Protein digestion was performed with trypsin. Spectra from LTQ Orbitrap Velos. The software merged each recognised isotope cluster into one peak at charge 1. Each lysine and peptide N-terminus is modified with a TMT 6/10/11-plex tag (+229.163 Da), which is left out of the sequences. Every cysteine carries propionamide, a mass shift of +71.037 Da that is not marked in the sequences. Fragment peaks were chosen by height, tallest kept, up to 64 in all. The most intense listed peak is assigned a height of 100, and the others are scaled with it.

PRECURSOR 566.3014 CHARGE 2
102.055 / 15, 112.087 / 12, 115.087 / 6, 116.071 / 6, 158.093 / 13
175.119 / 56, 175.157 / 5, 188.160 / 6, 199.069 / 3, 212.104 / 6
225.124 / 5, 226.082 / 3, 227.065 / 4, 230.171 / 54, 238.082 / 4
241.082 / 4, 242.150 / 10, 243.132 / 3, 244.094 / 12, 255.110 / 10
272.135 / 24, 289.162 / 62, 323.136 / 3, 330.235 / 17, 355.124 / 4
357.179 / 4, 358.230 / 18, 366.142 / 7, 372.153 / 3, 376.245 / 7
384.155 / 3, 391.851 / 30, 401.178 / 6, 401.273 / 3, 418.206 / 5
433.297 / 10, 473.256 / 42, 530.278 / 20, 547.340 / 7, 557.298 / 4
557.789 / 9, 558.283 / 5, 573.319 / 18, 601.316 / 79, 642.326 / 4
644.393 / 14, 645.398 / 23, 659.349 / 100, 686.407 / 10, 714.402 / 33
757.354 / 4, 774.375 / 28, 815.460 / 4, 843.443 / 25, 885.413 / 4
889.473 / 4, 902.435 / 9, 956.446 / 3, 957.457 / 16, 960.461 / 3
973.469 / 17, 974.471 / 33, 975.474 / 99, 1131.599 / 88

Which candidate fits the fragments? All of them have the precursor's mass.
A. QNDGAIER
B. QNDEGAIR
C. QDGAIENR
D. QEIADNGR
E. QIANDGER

C

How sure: very high
Identified fragments: imm E (102.055), imm R-NH3 (112.087), y(1)-NH3 (158.093), y(1) (175.119), internal-IE-H2O (225.124), internal-EN-H2O (226.082), intact tag (230.171), internal-GAI (242.150), internal-IE (243.132), internal-EN (244.094), y(2)-NH3 (272.135), y(2) (289.162), a(1) (330.235), internal-IEN (357.179), b(1) (358.230), y(3)-NH3 (401.178), y(3) (418.206), b(2) (473.256), b(3) (530.278), p-H2O++ (557.298), p-NH3++ (557.789), a(4) (573.319), b(4) (601.316), y(6)-NH3 (642.326), y(6) (659.349), a(5) (686.407), b(5) (714.402), y(7)-NH3 (757.354), y(7) (774.375), b(6) (843.443), p (1131.599)